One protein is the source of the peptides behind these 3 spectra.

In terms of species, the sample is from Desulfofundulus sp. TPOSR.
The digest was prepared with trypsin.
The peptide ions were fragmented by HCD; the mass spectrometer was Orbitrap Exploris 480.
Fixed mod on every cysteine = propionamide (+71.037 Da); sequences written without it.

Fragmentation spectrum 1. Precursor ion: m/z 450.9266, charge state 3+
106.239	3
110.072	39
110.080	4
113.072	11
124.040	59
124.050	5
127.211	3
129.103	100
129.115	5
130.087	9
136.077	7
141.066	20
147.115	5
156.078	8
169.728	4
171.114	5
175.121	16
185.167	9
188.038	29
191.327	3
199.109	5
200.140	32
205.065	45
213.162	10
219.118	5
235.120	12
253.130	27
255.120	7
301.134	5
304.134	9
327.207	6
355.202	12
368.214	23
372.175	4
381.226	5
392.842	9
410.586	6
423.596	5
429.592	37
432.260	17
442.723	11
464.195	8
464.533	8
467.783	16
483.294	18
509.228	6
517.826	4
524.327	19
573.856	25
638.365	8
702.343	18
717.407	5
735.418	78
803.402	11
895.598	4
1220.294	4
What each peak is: 156.078 y1 +H, 253.130 y2 +P, 381.226 y3 +K, 638.365 y6 +GSI, 735.418 y7 +P, 368.214 y7^2, 432.260 y8^2 +K, 467.783 y9^2 +A, 573.856 y11^2 +VL, 205.065 b2 +GM(ox), 304.134 b3 +V, 235.120 y2-18, 717.407 y7-18, 141.066 b2-64, 429.592 p-64^3, 355.202 internal PGSI, 483.294 internal PGSIK, 110.072 imm(H)
Putative peptide: GM(ox)VLAKPGSIKPH
ID confidence: very high
Runners-up: -

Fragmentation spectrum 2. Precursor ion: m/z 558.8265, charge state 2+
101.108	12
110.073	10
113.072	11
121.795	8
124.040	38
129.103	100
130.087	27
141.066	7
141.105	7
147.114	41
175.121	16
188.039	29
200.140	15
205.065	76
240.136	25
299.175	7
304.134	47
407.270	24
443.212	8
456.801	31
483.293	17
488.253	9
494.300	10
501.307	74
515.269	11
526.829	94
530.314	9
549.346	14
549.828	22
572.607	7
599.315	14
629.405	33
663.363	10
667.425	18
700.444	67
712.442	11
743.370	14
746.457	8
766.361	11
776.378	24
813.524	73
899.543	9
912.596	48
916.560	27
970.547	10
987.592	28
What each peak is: 147.114 y1 +K, 501.307 y5, 629.405 y6 +K, 700.444 y7 +A, 813.524 y8 +L, 407.270 y8^2, 912.596 y9 +V, 456.801 y9^2, 530.314 y10^2 +M(ox), 205.065 b2 +GM(ox), 304.134 b3 +V, 488.253 b5 +LA, 970.547 b10, 129.103 y1-18, 130.087 y1-17, 483.293 y5-18, 141.066 b2-64, 240.136 b3-64, 526.829 p-64^2, 549.828 p-18^2, 200.140 internal AK, 101.108 imm(K)
Putative peptide: GM(ox)VLAKPGSIK
ID confidence: very high
Runners-up: -

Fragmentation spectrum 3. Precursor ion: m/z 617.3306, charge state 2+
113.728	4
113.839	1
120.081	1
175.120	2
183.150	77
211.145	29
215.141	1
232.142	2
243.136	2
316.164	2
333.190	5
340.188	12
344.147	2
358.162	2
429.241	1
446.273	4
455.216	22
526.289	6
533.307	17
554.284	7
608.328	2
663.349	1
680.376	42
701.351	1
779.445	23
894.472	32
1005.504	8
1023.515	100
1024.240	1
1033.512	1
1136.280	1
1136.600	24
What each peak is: 175.120 y1 +R, 232.142 y2 +G, 333.190 y3 +T, 446.273 y4 +I, 533.307 y5 +S, 680.376 y6 +F, 779.445 y7 +V, 894.472 y8 +D, 1023.515 y9 +E, 1136.600 y10 +I, 211.145 b2 +PI, 340.188 b3 +E, 455.216 b4 +D, 554.284 b5 +V, 701.351 b6 +F, 316.164 y3-17, 663.349 y6-17, 1005.504 y9-18, 183.150 a2, 526.289 a5, 608.328 p-18^2, 215.141 internal IT, 243.136 internal IE, 344.147 internal EDV, 358.162 internal IED, 120.081 imm(F)
Putative peptide: PIEDVFSITGR
ID confidence: very high
Runners-up: -

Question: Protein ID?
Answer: Elongation factor Tu (tuf, A0A1M6M036, Desulfofundulus thermosubterraneus).

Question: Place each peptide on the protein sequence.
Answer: PIEDVFSITGR (219-229), GMVLAKPGSIK (296-306), GMVLAKPGSIKPH (296-308).

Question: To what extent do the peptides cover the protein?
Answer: They cover 24 of 400 residues (6%).